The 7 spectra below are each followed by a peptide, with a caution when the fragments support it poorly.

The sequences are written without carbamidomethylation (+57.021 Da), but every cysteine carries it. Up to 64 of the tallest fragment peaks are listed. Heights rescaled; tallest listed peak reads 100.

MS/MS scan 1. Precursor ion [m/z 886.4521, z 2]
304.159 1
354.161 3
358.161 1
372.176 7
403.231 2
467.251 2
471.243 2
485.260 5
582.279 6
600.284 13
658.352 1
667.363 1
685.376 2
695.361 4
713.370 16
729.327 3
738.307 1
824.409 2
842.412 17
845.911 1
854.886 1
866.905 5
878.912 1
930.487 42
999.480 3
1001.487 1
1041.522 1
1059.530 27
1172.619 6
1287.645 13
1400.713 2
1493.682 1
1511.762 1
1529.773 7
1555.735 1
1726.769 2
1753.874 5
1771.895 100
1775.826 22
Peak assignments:
304.159 → y2
403.231 → y3
930.487 → y7
1059.530 → y8
1172.619 → y9
1287.645 → y10
1400.713 → y11
1529.773 → y12
372.176 → b3
485.260 → b4
600.284 → b5
713.370 → b6
842.412 → b7
1041.522 → y8-18
1511.762 → y12-18
354.161 → b3-18
467.251 → b4-18
582.279 → b5-18
695.361 → b6-18
824.409 → b7-18
685.376 → a6
1771.895 → p
358.161 → int(EID)
471.243 → int(IEID)
Call: EIEIDIEPTDK[hydroxyisobutyryl]VER
Assignment confidence: fairly confident
Modified residues: hydroxyisobutyrylation on K11

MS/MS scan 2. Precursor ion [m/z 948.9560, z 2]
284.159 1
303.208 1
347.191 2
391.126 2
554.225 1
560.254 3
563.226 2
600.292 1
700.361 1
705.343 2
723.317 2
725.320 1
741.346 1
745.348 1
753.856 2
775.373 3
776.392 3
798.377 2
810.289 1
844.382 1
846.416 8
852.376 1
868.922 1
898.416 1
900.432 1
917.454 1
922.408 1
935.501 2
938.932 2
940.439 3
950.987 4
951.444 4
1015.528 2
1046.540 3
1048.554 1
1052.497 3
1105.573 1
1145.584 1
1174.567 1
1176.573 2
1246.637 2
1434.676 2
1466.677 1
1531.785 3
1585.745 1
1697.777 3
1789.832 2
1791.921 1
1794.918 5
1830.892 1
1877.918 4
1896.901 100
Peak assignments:
347.191 → y3
775.373 → y7
846.416 → y8
1046.540 → y9
1466.677 → y12
798.377 → y13(2+)
560.254 → b5
723.317 → b6
284.159 → b3-18
940.439 → p-17(2+)
1896.901 → p
Call: VTTEEYQK[Lactyl]AAEEVEAK
Assignment confidence: tentative

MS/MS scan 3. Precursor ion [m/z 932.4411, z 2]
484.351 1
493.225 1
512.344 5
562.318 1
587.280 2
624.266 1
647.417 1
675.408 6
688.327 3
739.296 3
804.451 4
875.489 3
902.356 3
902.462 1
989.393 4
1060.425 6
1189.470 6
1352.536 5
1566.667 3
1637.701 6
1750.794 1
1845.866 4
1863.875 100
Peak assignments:
493.225 → y5
624.266 → y6
739.296 → y7
902.356 → y8
989.393 → y9
1060.425 → y10
1189.470 → y11
1352.536 → y12
1566.667 → y13
1637.701 → y14
1750.794 → y15
512.344 → b4
675.408 → b5
804.451 → b6
875.489 → b7
484.351 → a4
647.417 → a5
1863.875 → p
Call: ILAK[hydroxyisobutyryl]YEASYDMSDSGK
Assignment confidence: fairly confident
Modified residues: hydroxyisobutyrylation on K4

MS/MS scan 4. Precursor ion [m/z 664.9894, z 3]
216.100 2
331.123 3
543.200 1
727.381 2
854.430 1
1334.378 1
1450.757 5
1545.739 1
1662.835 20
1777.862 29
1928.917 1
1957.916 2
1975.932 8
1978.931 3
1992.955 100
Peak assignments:
1450.757 → y11
1662.835 → y13
1777.862 → y14
216.100 → b2
331.123 → b3
543.200 → b5
1992.955 → p
Call: SQDPDVHFK[hydroxyisobutyryl]YIQAACK
Assignment confidence: doubtful

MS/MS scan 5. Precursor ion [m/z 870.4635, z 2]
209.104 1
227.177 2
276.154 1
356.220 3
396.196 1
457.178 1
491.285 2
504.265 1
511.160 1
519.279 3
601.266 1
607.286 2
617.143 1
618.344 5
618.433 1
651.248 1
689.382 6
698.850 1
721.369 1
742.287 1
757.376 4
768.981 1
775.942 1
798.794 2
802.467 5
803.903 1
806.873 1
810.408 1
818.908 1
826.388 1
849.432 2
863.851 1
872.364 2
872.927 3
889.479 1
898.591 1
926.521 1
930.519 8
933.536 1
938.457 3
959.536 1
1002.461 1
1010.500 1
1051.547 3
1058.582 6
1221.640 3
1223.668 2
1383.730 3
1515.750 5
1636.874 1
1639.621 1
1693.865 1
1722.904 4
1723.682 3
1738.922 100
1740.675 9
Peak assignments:
276.154 → y2
618.344 → y4
689.382 → y5
802.467 → y6
930.519 → y7
1058.582 → y8
1221.640 → y9
757.376 → y11(2+)
227.177 → b2
356.220 → b3
519.279 → b4
810.408 → b6
938.457 → b7
1051.547 → b8
491.285 → a4
Call: LIEYYQQLAQK[hydroxyisobutyryl]EK
Assignment confidence: fairly confident
Modified residues: hydroxyisobutyrylation on K11

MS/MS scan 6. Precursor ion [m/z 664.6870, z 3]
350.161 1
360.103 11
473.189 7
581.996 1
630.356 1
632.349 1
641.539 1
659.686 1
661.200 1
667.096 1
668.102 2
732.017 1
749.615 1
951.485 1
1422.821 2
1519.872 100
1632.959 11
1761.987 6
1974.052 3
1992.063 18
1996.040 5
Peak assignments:
1422.821 → y11
1519.872 → y12
1632.959 → y13
1761.987 → y14
360.103 → b3
473.189 → b4
1992.063 → p
Call: DDEIPVLK[hydroxyisobutyryl]DELIHELK
Assignment confidence: doubtful

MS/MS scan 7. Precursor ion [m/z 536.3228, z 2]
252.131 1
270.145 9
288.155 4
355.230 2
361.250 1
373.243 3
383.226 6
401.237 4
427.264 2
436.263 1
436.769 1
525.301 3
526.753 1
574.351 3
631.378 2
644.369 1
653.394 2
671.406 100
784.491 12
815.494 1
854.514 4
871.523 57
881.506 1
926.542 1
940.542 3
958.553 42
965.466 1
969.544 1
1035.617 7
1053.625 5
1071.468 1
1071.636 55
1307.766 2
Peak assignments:
574.351 → y4
671.406 → y5
784.491 → y6
871.523 → y7
436.263 → y7(2+)
958.553 → y8
288.155 → b3
401.237 → b4
427.264 → y7-18(2+)
940.542 → y8-18
270.145 → b3-18
383.226 → b4-18
373.243 → a4
1071.636 → p
525.301 → int(PNVK[hydroxyisobutyryl])
Call: ISSLPNVK[hydroxyisobutyryl]K
Assignment confidence: fairly confident
Modified residues: hydroxyisobutyrylation on K8

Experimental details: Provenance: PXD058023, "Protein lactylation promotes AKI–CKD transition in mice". The sample originates from Mus musculus. Protein digestion was performed with trypsin. The peptides were measured on timsTOF Pro. Fragment m/z values are singly charged equivalents where a charge could be assigned, and as recorded otherwise.